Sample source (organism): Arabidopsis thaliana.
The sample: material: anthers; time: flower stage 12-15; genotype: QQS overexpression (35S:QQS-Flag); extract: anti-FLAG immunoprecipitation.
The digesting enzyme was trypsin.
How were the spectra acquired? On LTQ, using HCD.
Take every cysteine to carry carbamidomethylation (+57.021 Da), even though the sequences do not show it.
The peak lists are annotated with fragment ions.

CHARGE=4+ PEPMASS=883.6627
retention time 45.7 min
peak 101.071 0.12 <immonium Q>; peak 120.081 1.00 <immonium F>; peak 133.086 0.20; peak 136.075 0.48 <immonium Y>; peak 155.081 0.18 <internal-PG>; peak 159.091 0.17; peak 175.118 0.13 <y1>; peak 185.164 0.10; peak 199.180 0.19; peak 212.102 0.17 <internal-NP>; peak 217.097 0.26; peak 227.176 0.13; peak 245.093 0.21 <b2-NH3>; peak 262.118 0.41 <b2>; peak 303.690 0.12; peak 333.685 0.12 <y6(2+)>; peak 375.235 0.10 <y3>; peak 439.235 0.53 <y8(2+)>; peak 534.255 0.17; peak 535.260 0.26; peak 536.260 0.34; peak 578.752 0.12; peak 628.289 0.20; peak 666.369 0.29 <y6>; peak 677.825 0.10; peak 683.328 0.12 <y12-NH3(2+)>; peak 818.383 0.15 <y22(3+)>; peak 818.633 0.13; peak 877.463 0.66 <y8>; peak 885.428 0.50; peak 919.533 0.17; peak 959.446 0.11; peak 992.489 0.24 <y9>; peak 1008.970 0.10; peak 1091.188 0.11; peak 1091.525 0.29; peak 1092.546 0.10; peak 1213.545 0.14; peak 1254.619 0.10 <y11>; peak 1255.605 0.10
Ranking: {"FNPGFSSDLNSHNVVFGDQSQYVDPNPGHSIR": "high, 90%"}
Elemental formula: C155H223N45O51 | Calculated monoisotopic mass: 3530.6240 Da | Matched intensity: 55% | Backbone bonds with an ion: 8 of 31 | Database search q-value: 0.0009 | Observed mass: 3530.622 Da | Order taken from the database: F1-N2, P3-N10, S11-Q21, Y22-V23, P25-N26, P27-H29, S30-I31